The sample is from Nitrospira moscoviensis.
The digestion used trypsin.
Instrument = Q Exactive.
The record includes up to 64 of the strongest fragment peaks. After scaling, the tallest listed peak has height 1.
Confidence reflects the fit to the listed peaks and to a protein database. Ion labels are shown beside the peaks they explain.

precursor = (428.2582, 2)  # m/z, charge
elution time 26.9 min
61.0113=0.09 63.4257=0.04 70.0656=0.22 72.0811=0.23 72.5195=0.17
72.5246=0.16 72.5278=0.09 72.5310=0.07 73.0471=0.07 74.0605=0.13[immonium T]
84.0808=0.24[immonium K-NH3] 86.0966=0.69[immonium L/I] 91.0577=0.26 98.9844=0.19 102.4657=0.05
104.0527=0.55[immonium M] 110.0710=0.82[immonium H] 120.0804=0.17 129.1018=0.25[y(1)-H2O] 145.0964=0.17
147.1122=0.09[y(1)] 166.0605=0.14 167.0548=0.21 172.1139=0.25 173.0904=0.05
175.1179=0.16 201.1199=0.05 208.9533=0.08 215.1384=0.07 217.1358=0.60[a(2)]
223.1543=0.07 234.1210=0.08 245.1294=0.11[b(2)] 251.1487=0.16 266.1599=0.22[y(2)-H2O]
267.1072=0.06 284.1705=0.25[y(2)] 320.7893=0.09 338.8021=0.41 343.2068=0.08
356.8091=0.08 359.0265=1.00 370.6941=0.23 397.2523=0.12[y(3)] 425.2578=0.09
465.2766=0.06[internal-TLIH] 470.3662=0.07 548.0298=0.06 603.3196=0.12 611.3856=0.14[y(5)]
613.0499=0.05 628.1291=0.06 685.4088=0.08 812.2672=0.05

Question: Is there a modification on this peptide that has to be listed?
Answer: None to report.

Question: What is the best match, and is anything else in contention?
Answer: MLTLIHK
Estimated confidence: 90%

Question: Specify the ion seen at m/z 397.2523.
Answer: mz=397.2523; ion=y(3); description=the last 3 residues (IHK), charge 1+

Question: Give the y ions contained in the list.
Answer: y1, y2, y3 and y5.

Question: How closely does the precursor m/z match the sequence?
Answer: Theoretical m/z 428.2597; mass error -3.4 ppm.